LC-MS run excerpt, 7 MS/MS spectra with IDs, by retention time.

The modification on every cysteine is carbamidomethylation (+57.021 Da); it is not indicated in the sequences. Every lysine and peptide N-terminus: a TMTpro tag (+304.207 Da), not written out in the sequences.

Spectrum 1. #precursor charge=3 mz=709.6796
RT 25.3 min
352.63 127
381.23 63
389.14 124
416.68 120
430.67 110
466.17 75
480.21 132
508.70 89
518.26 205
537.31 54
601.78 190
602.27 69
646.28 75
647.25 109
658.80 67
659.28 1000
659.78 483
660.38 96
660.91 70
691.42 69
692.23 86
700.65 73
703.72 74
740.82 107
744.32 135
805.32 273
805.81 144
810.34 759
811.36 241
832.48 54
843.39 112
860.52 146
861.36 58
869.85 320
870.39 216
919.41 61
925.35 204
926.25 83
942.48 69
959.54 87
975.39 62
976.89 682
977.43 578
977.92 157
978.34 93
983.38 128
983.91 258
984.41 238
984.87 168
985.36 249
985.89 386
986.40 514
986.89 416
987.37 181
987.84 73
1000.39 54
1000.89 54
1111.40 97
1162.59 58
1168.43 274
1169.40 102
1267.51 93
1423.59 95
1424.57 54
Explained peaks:
mz,ion
389.14,y3+
518.26,y4+
647.25,y5+
810.34,y6+
925.35,y7+
1111.40,y9+
1168.43,y10+
1267.51,y11+
1423.59,y13+
352.63,b3++
381.23,b4++
860.52,b5+
430.67,b5++
959.54,b6+
480.21,b6++
508.70,b7++
537.31,b8++
601.78,b9++
659.28,b10++
740.82,b11++
805.32,b12++
869.85,b13++
919.41,b14++
976.89,b15++
744.32,b4-NH3+
843.39,b5-NH3+
942.48,b6-NH3+
832.48,a5+
811.36,y6+ 13C
861.36,b5+ 13C
926.25,y7+ 13C
1169.40,y10+ 13C
1424.57,y13+ 13C
Peptide call: RNEGVVGGEDYEEVDR (prob. 99%)
Formula: C82[13C]7H140N24[15N]2O34
Theoretical neutral mass: 2126.0201 Da
Intensity explained: 54%

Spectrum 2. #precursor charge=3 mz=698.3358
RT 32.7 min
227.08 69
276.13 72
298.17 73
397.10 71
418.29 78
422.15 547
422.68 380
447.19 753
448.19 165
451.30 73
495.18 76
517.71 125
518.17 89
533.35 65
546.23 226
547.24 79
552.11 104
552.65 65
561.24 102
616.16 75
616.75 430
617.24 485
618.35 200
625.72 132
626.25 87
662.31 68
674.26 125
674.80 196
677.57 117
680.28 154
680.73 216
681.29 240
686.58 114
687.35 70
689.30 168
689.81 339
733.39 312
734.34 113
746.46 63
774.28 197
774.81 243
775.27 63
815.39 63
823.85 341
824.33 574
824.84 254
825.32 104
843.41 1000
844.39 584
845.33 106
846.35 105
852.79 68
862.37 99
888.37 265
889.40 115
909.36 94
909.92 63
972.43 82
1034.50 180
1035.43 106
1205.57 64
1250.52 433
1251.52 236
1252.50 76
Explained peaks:
mz,ion
447.19,y4+
546.23,y5+
617.24,y6+
746.46,y7+
843.41,y8+
422.15,y8++
972.43,y9+
616.16,y12++
681.29,y13++
418.29,b1+
733.39,b4+
862.37,b5+
1034.50,b7+
517.71,b7++
561.24,b8++
1250.52,b9+
625.72,b9++
674.80,b10++
774.81,b12++
824.33,b13++
448.19,y4+ 13C
547.24,y5+ 13C
734.34,b4+ 13C
844.39,y8+ 13C
1035.43,b7+ 13C
1251.52,b9+ 13C
Peptide call: LAEDEGDSEPEAVGQSR (prob. 99%)
Formula: C79[13C]7H138N22[15N]2O36
Theoretical neutral mass: 2091.9881 Da
Intensity explained: 58%

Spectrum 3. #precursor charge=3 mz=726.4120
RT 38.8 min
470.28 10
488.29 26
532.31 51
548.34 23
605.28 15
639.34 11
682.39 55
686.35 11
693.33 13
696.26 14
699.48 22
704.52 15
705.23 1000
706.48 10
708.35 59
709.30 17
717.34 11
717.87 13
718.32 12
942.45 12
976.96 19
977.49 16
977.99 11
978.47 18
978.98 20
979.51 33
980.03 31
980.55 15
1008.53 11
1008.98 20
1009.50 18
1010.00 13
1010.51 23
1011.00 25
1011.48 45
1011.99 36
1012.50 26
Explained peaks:
mz,ion
548.34,y2+
Peptide call: GAM[Oxidation]IIYTSGTTGRPK (prob. 90%)
Formula: C83[13C]14H163N21[15N]4O28S
Theoretical neutral mass: 2176.2171 Da
Intensity explained: 1%

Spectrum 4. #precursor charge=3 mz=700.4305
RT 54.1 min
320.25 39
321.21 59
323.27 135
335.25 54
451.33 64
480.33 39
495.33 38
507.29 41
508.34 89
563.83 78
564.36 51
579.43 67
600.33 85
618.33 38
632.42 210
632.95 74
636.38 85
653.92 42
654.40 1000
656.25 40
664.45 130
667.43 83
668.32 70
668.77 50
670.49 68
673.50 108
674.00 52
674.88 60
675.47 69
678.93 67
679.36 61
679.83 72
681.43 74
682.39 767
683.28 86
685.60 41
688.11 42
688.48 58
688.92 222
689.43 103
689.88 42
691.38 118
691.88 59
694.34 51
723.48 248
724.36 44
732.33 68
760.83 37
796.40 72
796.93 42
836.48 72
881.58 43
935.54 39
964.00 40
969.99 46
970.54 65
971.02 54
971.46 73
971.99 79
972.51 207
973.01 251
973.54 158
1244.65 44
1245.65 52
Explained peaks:
mz,ion
451.33,y1+
508.34,y2+
579.43,y3+
636.38,y4+
836.48,y6+
682.39,y10++
563.83,b4++
632.42,b5++
688.92,b6++
618.33,y4-H2O+
723.48,y5+ or b7-H2O++
Peptide call: KFLEHLSGAGK (prob. 99%)
Formula: C78[13C]21H162N18[15N]6O24
Theoretical neutral mass: 2098.2720 Da
Intensity explained: 29%

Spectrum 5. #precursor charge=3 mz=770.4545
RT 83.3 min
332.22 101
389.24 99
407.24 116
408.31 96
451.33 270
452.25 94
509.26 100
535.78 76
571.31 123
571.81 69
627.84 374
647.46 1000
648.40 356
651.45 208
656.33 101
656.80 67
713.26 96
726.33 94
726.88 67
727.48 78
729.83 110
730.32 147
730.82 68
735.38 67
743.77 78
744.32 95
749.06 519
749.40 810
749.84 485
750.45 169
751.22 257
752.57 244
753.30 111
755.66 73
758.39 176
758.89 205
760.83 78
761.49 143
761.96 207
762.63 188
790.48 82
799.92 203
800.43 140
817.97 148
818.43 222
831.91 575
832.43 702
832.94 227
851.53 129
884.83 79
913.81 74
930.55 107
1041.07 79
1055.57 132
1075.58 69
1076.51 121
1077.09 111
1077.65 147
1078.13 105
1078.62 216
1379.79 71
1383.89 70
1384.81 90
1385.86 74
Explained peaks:
mz,ion
451.33,y1+
647.46,y3+
851.53,y5+
1055.57,y7+
713.26,y11++
884.83,b2+
535.78,b4++
571.31,b5++
627.84,b6++
656.33,b7++
730.32,b8++
758.89,b9++
832.43,b10++
749.40,b9-H2O++
452.25,y1+ 13C
648.40,y3+ 13C
Peptide call: KFGEAIGM[Oxidation]GFPVK (prob. 99%)
Formula: C89[13C]21H176N18[15N]6O26S
Theoretical neutral mass: 2308.3435 Da
Intensity explained: 40%

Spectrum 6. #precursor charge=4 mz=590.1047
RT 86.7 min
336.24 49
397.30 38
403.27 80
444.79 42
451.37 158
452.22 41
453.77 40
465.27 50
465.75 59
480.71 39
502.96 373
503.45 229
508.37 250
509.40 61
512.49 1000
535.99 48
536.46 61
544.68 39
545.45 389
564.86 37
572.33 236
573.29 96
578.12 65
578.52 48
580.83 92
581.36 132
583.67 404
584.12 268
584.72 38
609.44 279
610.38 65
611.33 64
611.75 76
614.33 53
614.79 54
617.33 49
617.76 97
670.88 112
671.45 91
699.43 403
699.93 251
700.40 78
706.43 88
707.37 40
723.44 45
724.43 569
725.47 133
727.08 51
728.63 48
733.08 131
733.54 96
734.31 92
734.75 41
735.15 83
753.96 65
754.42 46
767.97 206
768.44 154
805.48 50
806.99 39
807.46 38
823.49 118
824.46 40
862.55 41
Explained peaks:
mz,ion
451.37,y1+
508.37,y2+
609.44,y3+
724.43,y4+
823.49,y5+
670.88,b9++
699.43,b10++
767.97,b11++
512.49,b11+++
545.45,b12+++
583.67,b13+++
706.43,y4-H2O+
805.48,y5-H2O+
452.22,y1+ 13C
610.38,y3+ 13C
824.46,y5+ 13C
Peptide call: LRAPIICVLGHVDTGK (prob. 99%)
Formula: C93[13C]14H183N25[15N]4O27S
Theoretical neutral mass: 2356.3910 Da
Intensity explained: 50%

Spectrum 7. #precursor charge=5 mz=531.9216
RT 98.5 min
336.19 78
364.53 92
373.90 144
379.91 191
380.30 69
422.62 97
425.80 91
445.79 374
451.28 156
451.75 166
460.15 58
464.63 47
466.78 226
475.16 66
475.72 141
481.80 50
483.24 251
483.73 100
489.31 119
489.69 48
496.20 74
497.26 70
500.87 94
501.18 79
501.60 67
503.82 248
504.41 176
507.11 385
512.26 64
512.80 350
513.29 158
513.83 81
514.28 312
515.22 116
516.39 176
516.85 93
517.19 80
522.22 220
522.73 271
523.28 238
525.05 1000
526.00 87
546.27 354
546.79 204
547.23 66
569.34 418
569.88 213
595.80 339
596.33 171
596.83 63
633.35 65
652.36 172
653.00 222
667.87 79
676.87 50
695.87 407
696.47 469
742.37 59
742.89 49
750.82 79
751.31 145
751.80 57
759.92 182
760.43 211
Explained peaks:
mz,ion
546.27,y10++
595.80,y11++
652.36,y12++
695.87,y13++
759.92,y14++
507.11,y14+++
425.80,b2++
512.80,b4++
569.34,b5++
Peptide call: KISSIQSIVPALEIANAHR (prob. 90%)
Formula: C106[13C]14H205N29[15N]4O33
Theoretical neutral mass: 2654.5729 Da
Intensity explained: 24%

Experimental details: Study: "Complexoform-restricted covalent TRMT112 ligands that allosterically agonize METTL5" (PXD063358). The sample material stems from Homo sapiens. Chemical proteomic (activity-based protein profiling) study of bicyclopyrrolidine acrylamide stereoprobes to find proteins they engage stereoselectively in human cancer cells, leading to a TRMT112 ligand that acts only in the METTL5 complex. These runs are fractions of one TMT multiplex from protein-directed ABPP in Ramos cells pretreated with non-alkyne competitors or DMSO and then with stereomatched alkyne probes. Sample details: strain: Ramos; material: cells; extract: streptavidin enrichment of probe-labelled proteins (protein-directed ABPP); method: TMT multiplex, MS3, Orbitrap; multiplexed conditions: DMSO or competitors FWG-1A, FWG-1B, FWG-2A, FWG-2B (50 µM, 3 h) followed by alkyne probes FWG-3A, FWG-3B, FWG-4A, FWG-4B (10 µM, 1 h); fraction: 01. Digestion enzyme: trypsin. Fragment ions were generated by CID. Fragment tolerance: 0.5 m/z.